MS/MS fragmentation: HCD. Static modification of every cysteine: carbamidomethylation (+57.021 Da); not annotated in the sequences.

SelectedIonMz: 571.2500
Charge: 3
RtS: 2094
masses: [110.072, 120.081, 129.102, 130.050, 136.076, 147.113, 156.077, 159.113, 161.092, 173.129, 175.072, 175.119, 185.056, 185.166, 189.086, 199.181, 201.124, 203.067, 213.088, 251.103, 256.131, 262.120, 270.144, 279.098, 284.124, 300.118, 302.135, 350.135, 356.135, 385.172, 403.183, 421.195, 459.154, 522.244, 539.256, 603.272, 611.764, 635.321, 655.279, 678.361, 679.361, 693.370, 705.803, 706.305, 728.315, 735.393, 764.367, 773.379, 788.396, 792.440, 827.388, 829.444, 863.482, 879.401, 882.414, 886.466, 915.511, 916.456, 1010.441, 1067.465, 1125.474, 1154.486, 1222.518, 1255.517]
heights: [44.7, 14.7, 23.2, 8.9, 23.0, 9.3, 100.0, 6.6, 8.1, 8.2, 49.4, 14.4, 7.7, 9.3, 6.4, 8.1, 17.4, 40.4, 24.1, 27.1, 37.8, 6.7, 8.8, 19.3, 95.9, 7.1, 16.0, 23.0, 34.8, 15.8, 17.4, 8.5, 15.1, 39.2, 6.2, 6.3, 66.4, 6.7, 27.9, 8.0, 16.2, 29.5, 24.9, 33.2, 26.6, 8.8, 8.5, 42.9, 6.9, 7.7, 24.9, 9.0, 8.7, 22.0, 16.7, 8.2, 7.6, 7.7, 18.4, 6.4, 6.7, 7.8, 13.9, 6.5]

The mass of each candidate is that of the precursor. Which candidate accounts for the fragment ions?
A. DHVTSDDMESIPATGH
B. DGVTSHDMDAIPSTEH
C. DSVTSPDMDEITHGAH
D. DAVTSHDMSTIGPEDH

Final answer: C, DSVTSPDMDEITHGAH. Number of matched b and y ions: 2 for A, 1 for B, 14 for C and 1 for D.

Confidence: 0.90
Interpreted peaks: 156.077: y1 | 284.124: b3-H2O | 611.764: y11 2+ | 175.072: a2 | 110.072: Imm-H | 203.067: b2 | 522.244: y5 | 706.305: y13 2+ M+1 | 655.279: y12 2+ | 705.803: y13 2+ | 213.088: int. PD | 879.401: y8 | 1010.441: y9 | 201.124: int. VT | 403.183: b4 | 302.135: b3 | 385.172: b4-H2O | 459.154: int. PDMD | 1222.518: y11 | 421.195: y4 | 764.367: y7 | 173.129: int. VT-CO | 161.092: int. TS-CO | 185.056: b2-H2O | 300.118: int. SPD | 1125.474: y10 | 189.086: int. TS